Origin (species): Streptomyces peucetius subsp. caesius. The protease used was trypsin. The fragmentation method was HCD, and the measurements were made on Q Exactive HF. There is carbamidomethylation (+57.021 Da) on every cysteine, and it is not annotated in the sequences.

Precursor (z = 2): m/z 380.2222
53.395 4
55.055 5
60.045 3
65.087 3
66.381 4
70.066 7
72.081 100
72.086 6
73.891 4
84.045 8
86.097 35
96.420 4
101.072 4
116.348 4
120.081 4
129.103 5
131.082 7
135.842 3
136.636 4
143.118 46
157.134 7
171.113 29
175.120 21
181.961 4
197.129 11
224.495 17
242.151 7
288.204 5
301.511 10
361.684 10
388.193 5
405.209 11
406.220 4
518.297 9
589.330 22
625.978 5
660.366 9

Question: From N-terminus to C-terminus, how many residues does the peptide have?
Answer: Peptide length = 7 residues.

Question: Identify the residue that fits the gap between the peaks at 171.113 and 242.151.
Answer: They sit 71.038 apart, and that matches alanine (A) (residue mass 71.037).

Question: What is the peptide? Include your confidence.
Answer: VAALTER
Confidence in the match: 0.98

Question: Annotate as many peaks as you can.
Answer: 72.081 (imm V); 84.045 (imm E-H2O); 86.097 (imm L/I); 143.118 (a2); 171.113 (b2); 175.120 (y1); 242.151 (b3); 405.209 (y3); 518.297 (y4); 589.330 (y5); 660.366 (y6)

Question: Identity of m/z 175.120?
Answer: The identity of the m/z 175.120 peak is y1: the last residue (R), charge 1+.

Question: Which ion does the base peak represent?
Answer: It is imm V at m/z 72.081: the immonium ion of valine.

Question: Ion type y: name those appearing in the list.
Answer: y1, y3, y4, y5 and y6.

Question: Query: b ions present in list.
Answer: b2 and b3.